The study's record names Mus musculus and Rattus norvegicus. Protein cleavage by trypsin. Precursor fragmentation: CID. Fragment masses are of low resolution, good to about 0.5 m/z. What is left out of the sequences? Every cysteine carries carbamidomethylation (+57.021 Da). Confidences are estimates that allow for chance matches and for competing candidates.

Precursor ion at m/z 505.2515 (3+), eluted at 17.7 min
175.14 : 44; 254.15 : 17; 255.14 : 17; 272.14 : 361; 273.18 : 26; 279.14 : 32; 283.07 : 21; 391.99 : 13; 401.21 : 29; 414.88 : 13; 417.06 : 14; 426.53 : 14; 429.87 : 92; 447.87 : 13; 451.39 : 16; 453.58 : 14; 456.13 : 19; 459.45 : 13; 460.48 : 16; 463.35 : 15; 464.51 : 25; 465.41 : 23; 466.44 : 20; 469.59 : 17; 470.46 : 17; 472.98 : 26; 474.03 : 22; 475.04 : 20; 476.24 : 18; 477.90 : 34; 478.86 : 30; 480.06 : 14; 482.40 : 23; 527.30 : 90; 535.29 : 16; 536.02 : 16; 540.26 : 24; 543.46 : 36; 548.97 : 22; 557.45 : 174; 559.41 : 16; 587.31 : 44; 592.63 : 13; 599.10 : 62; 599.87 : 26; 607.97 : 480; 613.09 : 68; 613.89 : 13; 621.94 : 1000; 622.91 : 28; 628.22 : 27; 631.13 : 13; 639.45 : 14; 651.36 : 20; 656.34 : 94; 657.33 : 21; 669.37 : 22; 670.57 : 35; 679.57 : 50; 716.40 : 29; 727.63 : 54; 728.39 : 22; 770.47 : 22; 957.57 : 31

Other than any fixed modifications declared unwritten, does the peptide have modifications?
No, none to report.

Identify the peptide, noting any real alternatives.
RGSPEEATEREPR [99%]

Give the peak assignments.
  175.14 y1
  272.14 y2
  401.21 y3
  429.87 y7^2
  527.30 b5
  557.45 y4 or b10^2
  621.94 b11^2
  656.34 b6
  657.33 b6+i
  669.37 y5-NH3
  679.57 y12^2
  957.57 b9

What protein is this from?
Voltage-dependent N-type calcium channel subunit alpha-1B (Cacna1b, O55017, Mus musculus), residues 913 to 925 (shared; other genes: 2).

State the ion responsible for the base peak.
What appears at m/z 621.94 is b11^2, namely the first 11 residues (RGSPEEATERE), charge 2+.

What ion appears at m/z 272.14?
That's y2 at m/z 272.14, in other words the last 2 residues (PR), charge 1+.

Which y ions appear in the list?
y1, y2, y3, y7 and y12.